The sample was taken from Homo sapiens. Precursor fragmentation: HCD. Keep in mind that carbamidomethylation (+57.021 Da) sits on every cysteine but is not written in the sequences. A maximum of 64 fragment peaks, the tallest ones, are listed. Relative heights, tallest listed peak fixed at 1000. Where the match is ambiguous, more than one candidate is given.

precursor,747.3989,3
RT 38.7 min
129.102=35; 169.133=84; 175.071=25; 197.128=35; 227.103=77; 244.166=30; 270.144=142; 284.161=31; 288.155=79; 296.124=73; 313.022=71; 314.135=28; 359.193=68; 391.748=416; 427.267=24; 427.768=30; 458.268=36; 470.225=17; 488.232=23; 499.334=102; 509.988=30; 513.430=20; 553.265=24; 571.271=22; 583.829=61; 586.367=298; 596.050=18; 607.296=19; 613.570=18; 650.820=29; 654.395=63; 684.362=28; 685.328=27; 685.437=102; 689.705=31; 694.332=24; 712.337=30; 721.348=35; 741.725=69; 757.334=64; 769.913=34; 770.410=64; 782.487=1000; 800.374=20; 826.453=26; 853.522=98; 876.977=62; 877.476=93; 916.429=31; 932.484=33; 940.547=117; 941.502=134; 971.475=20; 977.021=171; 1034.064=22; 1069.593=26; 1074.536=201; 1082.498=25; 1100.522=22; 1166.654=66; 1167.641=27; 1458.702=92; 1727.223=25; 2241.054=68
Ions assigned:
* 129.102 = y1-18
* 169.133 = internal PV-28
* 175.071 = b2
* 197.128 = internal PV
* 227.103 = internal EP
* 270.144 = b3-18
* 284.161 = internal PVS
* 288.155 = b3
* 296.124 = internal PES-18
* 314.135 = internal PES
* 359.193 = b4
* 391.748 = y7^2
* 427.267 = y8^2
* 470.225 = b5-18
* 488.232 = b5
* 499.334 = y4
* 571.271 = b6-18
* 583.829 = y11^2
* 586.367 = y5
* 650.820 = b12^2
* 684.362 = b7-18
* 685.328 = b13-18^2
* 685.437 = y6
* 694.332 = b13^2
* 741.725 = precursor-17^3
* 769.913 = y14^2
* 782.487 = y7
* 826.453 = y15^2
* 853.522 = y8
* 876.977 = y16^2
* 877.476 = y16^2+i
* 932.484 = y17-18^2
* 940.547 = y9
* 941.502 = y17^2
* 977.021 = y18^2
* 1069.593 = y10
* 1074.536 = b10
* 1166.654 = y11
* 1458.702 = b14
Sequence: SSIAETLKDEPESAPVSPVRK - high
Mods: none
Elemental formula: C96H162N26O35
Monoisotopic mass: 2239.1696 Da
Precursor error: +2.4 ppm
Explained intensity: 83%
Protein: Uncharacterized protein C3orf20 (C3orf20, Q8ND61)
Protein's organism: Homo sapiens
Observed mass: 2239.175 Da
Stretches of unproven order: K8-E10, P18-K21